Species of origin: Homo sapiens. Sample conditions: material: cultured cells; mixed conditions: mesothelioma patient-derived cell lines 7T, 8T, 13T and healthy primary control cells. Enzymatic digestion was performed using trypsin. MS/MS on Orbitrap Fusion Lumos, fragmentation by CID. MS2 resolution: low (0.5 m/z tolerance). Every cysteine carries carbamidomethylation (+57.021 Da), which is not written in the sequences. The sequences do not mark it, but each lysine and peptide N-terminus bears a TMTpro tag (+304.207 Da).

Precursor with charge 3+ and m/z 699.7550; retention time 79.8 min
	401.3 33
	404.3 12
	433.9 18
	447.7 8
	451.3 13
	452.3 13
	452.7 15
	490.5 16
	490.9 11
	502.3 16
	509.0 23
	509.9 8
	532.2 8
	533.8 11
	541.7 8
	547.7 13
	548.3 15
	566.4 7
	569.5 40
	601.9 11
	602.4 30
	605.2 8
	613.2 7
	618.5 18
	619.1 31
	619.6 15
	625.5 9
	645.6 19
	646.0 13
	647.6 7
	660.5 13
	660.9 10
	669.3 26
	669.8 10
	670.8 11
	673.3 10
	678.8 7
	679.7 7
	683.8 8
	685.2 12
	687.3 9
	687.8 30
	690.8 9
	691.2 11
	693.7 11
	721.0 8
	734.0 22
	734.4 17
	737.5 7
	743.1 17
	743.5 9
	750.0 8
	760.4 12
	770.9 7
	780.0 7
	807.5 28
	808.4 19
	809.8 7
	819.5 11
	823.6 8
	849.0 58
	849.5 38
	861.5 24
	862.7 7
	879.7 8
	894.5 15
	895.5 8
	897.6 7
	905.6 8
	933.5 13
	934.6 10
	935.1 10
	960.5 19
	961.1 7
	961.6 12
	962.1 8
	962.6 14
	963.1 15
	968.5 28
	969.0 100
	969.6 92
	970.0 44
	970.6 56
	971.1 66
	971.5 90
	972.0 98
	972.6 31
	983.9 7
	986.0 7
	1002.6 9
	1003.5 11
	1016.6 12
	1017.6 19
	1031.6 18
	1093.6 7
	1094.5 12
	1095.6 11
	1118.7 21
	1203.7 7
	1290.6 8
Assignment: KELSAVTFPDIIR, 0.99
Mods: only the fixed ones
Formula: C84[13C]14H163N19[15N]4O26
Calculated mass: 2096.2491 Da
Mass error: -2.8 ppm
Cleavages seen: 11 of 12
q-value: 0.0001
Organism: Homo sapiens
Neutral mass: 2096.243 Da
Residues whose order the peaks leave open: P9-D10
Annotation: [(401.3, "y3"), (433.9, "b2++"), (490.5, "b3++"), (533.8, "b4++"), (569.5, "b5++"), (619.1, "b6++"), (669.8, "b7++"), (737.5, "b1"), (743.1, "b8++"), (760.4, "y6"), (849.0, "b10++"), (861.5, "y7"), (905.6, "b11++"), (960.5, "y8"), (962.1, "b12++"), (1031.6, "y9"), (1118.7, "y10")]